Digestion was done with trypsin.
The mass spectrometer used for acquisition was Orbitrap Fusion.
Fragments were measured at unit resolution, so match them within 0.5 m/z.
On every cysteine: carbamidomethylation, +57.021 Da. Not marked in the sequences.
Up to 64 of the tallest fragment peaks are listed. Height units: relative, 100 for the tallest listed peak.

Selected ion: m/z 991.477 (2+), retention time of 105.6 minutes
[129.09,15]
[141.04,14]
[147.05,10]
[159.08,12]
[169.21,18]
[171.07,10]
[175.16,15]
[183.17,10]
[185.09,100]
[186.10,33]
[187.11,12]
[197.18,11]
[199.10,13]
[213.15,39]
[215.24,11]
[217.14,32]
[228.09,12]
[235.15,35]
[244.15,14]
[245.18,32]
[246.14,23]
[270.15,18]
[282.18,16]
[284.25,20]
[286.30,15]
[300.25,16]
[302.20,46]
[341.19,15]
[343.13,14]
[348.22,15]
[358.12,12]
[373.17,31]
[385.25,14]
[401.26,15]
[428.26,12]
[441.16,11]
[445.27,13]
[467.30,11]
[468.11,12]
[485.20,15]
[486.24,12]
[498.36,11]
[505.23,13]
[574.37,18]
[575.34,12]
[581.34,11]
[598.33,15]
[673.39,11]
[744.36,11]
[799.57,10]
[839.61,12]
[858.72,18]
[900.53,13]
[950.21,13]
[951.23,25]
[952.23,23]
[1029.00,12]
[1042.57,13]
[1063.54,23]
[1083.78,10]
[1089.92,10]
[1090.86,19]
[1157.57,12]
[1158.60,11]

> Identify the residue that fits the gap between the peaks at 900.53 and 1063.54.
The peaks are 163.01 apart, matching tyrosine (Y) with residue mass 163.06.

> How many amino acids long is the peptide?
19 residues.

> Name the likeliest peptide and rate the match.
{"MLGVIGGSGFYTFFGSDAR": "99%"}

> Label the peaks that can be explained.
175.16 -> y1 | 505.23 -> y5 | 900.53 -> y8 | 1063.54 -> y9 | 245.18 -> b2 | 302.20 -> b3 | 401.26 -> b4 | 284.25 -> b3-H2O | 217.14 -> a2 | 373.17 -> a4 | 228.09 -> y2-H2O or b2-NH3

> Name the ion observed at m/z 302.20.
Peak at m/z 302.20, assigned b3: the first 3 residues (MLG), charge 1+.